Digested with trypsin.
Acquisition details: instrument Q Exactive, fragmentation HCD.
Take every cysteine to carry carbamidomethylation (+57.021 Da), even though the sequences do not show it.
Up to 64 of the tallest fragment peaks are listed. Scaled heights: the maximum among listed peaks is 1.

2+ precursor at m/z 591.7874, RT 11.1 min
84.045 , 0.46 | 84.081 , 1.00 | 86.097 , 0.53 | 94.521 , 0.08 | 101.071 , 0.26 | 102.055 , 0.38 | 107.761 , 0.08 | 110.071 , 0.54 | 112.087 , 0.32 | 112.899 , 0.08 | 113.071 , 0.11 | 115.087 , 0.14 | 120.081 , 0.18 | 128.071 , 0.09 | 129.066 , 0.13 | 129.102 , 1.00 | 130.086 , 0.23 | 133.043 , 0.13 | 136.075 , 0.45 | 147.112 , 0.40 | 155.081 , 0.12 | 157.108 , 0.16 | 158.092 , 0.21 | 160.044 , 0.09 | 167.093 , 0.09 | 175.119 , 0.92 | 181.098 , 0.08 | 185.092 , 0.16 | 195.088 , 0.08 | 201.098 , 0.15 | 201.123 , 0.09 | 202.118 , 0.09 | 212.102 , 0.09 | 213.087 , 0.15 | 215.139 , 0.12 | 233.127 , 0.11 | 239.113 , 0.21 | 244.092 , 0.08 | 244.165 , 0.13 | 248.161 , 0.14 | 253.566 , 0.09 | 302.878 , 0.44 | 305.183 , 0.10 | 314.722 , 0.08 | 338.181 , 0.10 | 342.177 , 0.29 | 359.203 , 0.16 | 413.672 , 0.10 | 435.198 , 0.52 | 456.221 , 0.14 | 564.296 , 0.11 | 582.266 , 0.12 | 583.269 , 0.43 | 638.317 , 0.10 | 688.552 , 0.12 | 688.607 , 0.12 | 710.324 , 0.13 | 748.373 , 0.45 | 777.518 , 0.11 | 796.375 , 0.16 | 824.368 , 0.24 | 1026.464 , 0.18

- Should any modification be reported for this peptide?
  Modifications to report: none.

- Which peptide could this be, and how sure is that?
  RYDFQNPSR
ID confidence: secure, 99%
Alternative assignments: none in contention

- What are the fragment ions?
  175.119 y1 | 359.203 y3 | 748.373 y6 | 1026.464 y8 | 435.198 b3 | 582.266 b4 | 710.324 b5 | 824.368 b6 | 157.108 y1-18 | 158.092 y1-17 | 342.177 y3-17 | 456.221 y4-17 | 796.375 a6 | 583.269 precursor-17(2+) | 84.045 Imm-Q-17 | 101.071 Imm-Q | 112.087 Imm-R-17 | 120.081 Imm-F | 136.075 Imm-Y

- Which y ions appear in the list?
  y1, y3, y6 and y8.

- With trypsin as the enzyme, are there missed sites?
  1, located after R1.